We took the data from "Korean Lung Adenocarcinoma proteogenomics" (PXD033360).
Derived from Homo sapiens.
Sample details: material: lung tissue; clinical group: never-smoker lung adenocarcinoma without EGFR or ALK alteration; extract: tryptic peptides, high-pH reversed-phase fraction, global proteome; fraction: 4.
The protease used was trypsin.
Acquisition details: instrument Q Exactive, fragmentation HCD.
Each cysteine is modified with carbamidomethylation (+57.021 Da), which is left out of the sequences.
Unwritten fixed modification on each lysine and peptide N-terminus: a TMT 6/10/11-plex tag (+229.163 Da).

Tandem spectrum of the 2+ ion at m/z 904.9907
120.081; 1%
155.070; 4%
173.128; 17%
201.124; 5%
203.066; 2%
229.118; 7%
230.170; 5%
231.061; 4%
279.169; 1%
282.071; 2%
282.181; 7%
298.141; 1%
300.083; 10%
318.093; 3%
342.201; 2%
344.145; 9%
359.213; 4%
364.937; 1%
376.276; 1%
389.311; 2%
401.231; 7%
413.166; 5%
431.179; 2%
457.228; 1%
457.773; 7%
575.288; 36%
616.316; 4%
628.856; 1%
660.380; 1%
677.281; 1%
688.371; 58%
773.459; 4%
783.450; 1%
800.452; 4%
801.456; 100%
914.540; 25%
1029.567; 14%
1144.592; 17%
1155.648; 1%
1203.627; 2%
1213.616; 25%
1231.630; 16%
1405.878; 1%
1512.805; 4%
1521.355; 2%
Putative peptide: ETDLLLDDSLVSIF (99%)
Monoisotopic mass: 1807.9658 Da
Bond coverage: 9 of 13
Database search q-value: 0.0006
Source protein: Peroxiredoxin-5, mitochondrial (PRDX5, P30044)
Residues: 160-173
Measured neutral mass: 1807.967 Da
Peptide ends: one end was not made by the enzyme
Residues the ladder does not order: T2-D3, L10-S12, I13-F14
Ion assignments:
b5	801.456
b4	688.371
b3	575.288
b9-H2O	1213.616
b6	914.540
SL-CO internal	173.128
b8	1144.592
b9	1231.630
b7	1029.567
DDS-H2O internal	300.083
LDD internal	344.145
DL internal	229.118
SL internal	201.124
tag ion	230.170
DD internal	231.061
a5	773.459
b12-H2O	1512.805
b1	359.213
DDS internal	318.093
DLL internal	342.201
DS internal	203.066
a9	1203.627
LDDS internal	431.179
b5-H2O	783.450
Imm-F	120.081
LLDD internal	457.228
a4	660.380
y2	279.169